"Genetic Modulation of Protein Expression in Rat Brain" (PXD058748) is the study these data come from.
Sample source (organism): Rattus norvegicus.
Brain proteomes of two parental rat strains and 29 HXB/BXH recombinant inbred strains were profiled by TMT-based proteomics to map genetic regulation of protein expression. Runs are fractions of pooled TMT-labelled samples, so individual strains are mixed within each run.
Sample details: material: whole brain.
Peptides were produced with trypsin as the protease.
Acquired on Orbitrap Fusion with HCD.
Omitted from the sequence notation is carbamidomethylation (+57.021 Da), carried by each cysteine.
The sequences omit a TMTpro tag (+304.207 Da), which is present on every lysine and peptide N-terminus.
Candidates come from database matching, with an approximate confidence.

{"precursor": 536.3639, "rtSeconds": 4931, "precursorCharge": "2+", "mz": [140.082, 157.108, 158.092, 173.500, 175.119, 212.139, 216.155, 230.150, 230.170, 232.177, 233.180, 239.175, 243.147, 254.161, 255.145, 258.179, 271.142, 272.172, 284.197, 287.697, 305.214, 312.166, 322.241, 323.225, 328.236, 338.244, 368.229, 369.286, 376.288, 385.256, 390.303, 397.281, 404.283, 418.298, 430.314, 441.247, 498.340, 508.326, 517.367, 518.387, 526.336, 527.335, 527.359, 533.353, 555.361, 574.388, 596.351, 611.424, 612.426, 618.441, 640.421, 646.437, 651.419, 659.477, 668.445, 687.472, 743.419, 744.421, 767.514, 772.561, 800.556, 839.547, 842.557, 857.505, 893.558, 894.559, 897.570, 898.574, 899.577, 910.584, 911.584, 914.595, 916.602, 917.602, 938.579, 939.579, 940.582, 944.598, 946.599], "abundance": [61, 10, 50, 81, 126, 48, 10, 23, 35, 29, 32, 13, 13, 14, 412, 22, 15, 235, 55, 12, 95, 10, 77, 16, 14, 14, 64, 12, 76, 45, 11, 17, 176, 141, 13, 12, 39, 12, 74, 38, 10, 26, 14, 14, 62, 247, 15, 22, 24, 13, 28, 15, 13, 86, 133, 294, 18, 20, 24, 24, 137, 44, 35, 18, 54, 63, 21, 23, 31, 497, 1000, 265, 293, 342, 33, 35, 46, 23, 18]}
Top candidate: VAVILPR
Confidence: 90%
Formula: C44[13C]7H91N11[15N]2O11
Theoretical neutral mass: 1070.7137 Da
Mass error: -0.4 ppm
Bond coverage: 5 of 6
Protein: Acyl-coenzyme A synthetase ACSM4, mitochondrial (Acsm4, Q7TN78)
Precursor neutral mass: 1070.713 Da
Order taken from the database: A2-V3
Fragment ions: 157.108 [y1-H2O], 158.092 [y1-NH3], 175.119 [y1], 254.161 [y2-H2O], 255.145 [y2-NH3], 272.172 [y2], 284.197 [AVI internal], 305.214 [intact tag], 368.229 [y3-NH3], 376.288 [a1], 385.256 [y3], 397.281 [AVIL internal], 404.283 [b1], 498.340 [y4], 527.359 [precursor-H2O²⁺], 574.388 [b3], 651.419 [y6-NH3], 659.477 [a4], 668.445 [y6], 687.472 [b4], 772.561 [a5], 800.556 [b5]